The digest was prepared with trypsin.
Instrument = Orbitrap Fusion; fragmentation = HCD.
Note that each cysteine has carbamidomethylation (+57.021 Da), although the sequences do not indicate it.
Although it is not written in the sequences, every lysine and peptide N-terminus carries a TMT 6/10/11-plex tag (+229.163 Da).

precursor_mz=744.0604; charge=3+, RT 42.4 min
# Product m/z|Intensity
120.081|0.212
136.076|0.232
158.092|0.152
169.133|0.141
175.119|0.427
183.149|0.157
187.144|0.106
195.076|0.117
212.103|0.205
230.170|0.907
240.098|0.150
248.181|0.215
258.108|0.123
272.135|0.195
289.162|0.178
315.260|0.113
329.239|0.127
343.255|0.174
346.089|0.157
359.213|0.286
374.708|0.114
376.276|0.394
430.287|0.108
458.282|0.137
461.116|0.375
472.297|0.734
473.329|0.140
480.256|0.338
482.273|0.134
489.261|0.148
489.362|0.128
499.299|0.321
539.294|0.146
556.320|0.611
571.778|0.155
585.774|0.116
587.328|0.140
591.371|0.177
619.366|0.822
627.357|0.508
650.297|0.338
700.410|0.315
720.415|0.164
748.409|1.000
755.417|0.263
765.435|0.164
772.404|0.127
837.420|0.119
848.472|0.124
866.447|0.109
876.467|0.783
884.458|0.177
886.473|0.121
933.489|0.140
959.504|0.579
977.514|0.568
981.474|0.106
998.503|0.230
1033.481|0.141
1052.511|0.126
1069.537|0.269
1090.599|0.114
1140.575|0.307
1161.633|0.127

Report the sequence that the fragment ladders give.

From precursor m/z 744.0604 and charge 3+, the neutral mass comes to 2229.159 Da.

y series, C-terminal residue first, counted from water plus a proton (19.018):
y1 175.119: +156.101 = R
y2 289.162: +114.043 = N
y4 499.299: +210.137 = a gap that fits L/I + P (order open)
y5 556.320: +57.021 = G
y6 627.357: +71.037 = A
y7 755.417: +128.060 = Q
y8 884.458: +129.041 = E
y9 998.503: +114.045 = N
y10 1069.537: +71.034 = A
y11 1140.575: +71.038 = A
From the last y ion up to MH+: 1089.59 = residues left unassigned

b series, N-terminal end first, starting from the mass of a proton (1.007):
b1 343.255: +342.248 = L/I with the terminal +229.16
b2 472.297: +129.042 = E
b3 619.366: +147.069 = F
b4 748.409: +129.043 = E
b5 876.467: +128.058 = Q
b6 977.514: +101.047 = T
b7 1090.599: +113.085 = L/I
b8 1161.633: +71.034 = A

These steps get as far as LEFEQTLAANEQAG<210.137>NR, leaving the gaps open. L is written for L/I.

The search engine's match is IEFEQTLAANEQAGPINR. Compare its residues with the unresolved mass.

- PI: calculated 210.137, observed 210.137
Total: 2229.159 Da calculated, 2229.159 Da from the precursor.

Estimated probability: 0.99
Fragment annotation: 748.409 b_4; 230.170 whole tag; 619.366 b_3; 876.467 b_5; 472.297 b_2; 556.320 y_5; 959.504 b_6-H2O; 977.514 b_6; 627.357 y_6; 175.119 y_1; 499.299 y_4; 1140.575 y_11; 1069.537 y_10; 755.417 y_7; 998.503 y_9; 120.081 F immonium; 272.135 y_2-NH3; 289.162 y_2; 884.458 y_8; 591.371 a_3; 343.255 b_1; 720.415 a_4; 158.092 y_1-NH3; 240.098 int(EQ-H2O); 539.294 y_5-NH3; 482.273 y_4-NH3; 1161.633 b_8; 1052.511 y_10-NH3; 848.472 a_5; 258.108 int(EQ); 1090.599 b_7; 315.260 a_1; 866.447 y_8-H2O; 981.474 y_9-NH3